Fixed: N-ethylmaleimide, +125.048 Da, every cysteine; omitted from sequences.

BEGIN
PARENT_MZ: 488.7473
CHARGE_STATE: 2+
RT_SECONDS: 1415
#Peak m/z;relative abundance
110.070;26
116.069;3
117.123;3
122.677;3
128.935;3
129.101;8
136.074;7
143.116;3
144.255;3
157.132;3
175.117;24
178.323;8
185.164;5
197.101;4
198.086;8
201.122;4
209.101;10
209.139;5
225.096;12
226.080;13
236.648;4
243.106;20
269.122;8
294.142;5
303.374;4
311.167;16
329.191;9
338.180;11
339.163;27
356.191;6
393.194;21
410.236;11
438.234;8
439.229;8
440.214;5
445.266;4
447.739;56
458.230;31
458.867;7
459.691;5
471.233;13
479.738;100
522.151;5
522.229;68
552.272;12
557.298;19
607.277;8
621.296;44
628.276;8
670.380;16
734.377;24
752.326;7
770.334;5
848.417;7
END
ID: QNLVEAM(+15.99)R
ID confidence: confident, 99%
Formula: C39H69N13O14S
Explained intensity: 58%
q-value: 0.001
Measured neutral mass: 975.480 Da
Marked peaks:
| m/z | ion |
|---|---|
| 175.117 | y1+ |
| 225.096 | b2-H2O+ |
| 226.080 | b2-NH3+ |
| 243.106 | b2+ |
| 329.191 | y3-CH4SO+ |
| 338.180 | b3-H2O+ |
| 339.163 | b3-NH3+ |
| 356.191 | b3+ |
| 438.234 | b4-NH3+ |
| 458.230 | y4-CH4SO+ |
| 479.738 | p-H2O++ |
| 522.229 | y4+ |
| 557.298 | y5-CH4SO+ |
| 621.296 | y5+ |
| 670.380 | y6-CH4SO+ |
| 734.377 | y6+ |
| 848.417 | y7+ |

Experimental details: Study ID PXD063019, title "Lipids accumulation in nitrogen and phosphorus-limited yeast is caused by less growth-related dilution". Species in the dataset: Yarrowia lipolytica and Rhodotorula toruloides. Cleavage enzyme: trypsin. Method used for fragmentation: HCD.